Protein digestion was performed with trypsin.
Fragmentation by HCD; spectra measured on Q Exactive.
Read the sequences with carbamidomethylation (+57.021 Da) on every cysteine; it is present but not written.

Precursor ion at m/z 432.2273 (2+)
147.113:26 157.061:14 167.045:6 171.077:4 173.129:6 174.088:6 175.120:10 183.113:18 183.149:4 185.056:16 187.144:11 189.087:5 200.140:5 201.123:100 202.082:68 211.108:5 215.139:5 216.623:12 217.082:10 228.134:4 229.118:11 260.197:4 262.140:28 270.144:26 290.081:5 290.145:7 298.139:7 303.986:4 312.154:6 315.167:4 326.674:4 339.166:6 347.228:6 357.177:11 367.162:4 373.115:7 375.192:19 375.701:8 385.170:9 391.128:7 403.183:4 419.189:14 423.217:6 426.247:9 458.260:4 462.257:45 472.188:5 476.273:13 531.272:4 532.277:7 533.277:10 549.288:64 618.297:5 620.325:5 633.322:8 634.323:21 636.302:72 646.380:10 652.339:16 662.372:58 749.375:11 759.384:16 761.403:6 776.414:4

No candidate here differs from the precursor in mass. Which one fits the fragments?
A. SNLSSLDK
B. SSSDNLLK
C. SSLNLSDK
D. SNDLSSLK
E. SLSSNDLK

A
Matched b and y fragment ions: 8 for A, 3 for B, 4 for C, 6 for D and 5 for E.

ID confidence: 98%
Explained peaks: 147.113: y1; 174.088: a2; 185.056: b2-NH3; 202.082: b2; 262.140: y2; 298.139: b3-NH3; 315.167: b3; 385.170: b4-NH3; 403.183: int. SSLD; 462.257: y4; 549.288: y5; 662.372: y6; 759.384: y7-NH3; 776.414: y7